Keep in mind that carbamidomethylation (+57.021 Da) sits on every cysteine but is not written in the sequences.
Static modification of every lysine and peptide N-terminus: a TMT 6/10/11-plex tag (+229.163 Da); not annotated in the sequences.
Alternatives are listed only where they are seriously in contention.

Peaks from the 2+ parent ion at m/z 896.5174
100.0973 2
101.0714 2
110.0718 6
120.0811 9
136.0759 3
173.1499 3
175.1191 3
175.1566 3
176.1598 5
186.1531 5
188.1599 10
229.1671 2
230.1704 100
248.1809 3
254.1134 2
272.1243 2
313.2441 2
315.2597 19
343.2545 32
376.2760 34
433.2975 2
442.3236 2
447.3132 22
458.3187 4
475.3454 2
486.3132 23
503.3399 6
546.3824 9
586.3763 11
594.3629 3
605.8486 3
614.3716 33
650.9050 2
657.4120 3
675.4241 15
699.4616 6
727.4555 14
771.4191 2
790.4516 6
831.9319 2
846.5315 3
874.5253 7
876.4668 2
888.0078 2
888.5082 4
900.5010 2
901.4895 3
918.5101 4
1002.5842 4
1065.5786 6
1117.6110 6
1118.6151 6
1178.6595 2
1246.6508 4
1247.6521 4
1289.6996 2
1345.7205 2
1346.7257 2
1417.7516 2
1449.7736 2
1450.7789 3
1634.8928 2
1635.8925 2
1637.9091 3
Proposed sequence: LE(+14.02)QLFQDEVAK
Certainty: probable
Also possible: nothing close
Molecular formula: C76[13C]8H136N16[15N]2O24 | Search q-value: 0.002 | From protein: Plectin (Plec, Q9QXS1) | Location: 2661-2671 | Neutral mass: 1791.020 Da
Peaks accounted for:
mz,ion
376.2760,y1
447.3132,y2
546.3824,y3
675.4241,y4
790.4516,y5
918.5101,y6
1065.5786,y7
1178.6595,y8
1449.7736,y10
343.2545,b1
486.3132,b2
614.3716,b3
727.4555,b4
874.5253,b5
1002.5842,b6
1117.6110,b7
1246.6508,b8
1345.7205,b9
657.4120,y4-H2O
900.5010,y6-H2O
901.4895,y6-NH3
1289.6996,y9-NH3
315.2597,a1
458.3187,a2
586.3763,a3
699.4616,a4
846.5315,a5
888.0078,prec-NH3(2+)
254.1134,internal E(+14.02)Q-H2O
272.1243,internal E(+14.02)Q
101.0714,imm. Q
120.0811,imm. F
230.1704,intact tag
888.5082,prec-NH3(2+) isotope
1118.6151,b7 isotope
1247.6521,b8 isotope
1346.7257,b9 isotope
1450.7789,y10 isotope

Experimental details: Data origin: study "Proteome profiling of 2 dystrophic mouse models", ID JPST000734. Taxonomy: Mus musculus. Experimental condition: strain: C57BL/6 background; material: tibialis anterior muscle; health: mixed: healthy and Duchenne muscular dystrophy models; multiplexed genotypes: wild type, mdx, mdx52 (3 mice each); fraction: IEF fraction 45. Proteolytic enzyme: trypsin. How were the spectra acquired? On Q Exactive, using HCD.